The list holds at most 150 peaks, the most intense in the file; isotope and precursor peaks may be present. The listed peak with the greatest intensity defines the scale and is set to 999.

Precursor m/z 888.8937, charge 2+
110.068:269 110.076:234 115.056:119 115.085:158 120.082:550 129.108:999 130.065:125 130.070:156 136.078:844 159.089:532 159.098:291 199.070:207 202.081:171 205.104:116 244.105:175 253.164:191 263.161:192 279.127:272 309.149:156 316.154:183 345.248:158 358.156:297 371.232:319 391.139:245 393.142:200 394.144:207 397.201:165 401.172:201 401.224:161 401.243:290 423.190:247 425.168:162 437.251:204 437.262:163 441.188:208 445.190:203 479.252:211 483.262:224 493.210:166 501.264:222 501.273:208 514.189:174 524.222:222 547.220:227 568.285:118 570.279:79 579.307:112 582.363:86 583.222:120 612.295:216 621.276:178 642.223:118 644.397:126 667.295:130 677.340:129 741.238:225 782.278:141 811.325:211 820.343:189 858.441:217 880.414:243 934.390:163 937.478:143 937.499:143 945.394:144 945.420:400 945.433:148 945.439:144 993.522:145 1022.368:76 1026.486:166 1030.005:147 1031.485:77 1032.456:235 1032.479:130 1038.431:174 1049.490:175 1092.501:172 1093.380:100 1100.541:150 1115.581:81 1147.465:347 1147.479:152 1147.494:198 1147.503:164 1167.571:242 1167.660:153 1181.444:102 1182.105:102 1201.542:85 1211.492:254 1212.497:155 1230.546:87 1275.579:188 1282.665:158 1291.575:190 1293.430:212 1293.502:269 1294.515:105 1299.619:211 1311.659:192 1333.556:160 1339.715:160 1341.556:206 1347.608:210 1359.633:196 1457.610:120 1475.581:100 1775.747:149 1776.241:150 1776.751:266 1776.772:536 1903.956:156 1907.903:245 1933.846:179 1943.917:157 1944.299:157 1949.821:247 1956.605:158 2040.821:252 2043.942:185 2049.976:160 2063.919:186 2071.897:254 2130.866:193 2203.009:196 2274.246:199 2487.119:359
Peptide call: GKSEVEEWSDM[+15.9949]YTVT
How sure: probable, 90%
Mods: oxidation on M11 | Calculated monoisotopic mass: 1775.7560 Da | Matched intensity: 11% | Backbone bonds with an ion: 5 of 14 | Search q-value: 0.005 | Protein: Cell adhesion molecule 1 (CADM1, Q9BY67) | Location: 188-202 | Organism: Homo sapiens | Neutral mass: 1775.773 Da
Fragment matches: immonium Y 136.08, b5-18 483.26, b5 501.26, b6-18 612.30, b8 945.43, b9 1032.46, y9 1147.47, b10 1147.49, prec 1776.77

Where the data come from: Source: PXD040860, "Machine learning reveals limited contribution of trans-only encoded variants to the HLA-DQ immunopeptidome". Taxonomy: Homo sapiens. Sample details: run type: fraction series; strain: IHW09061; material: HLA-homozygous B lymphoblastoid cells; medium: RPMI with 15% fetal bovine serum and sodium pyruvate; extract: HLA-DQ-bound peptides (SPVL3 antibody affinity eluate); fraction: RP-HPLC fraction 23. The workflow contained no protease digestion step. Spectrometer: TripleTOF 5600.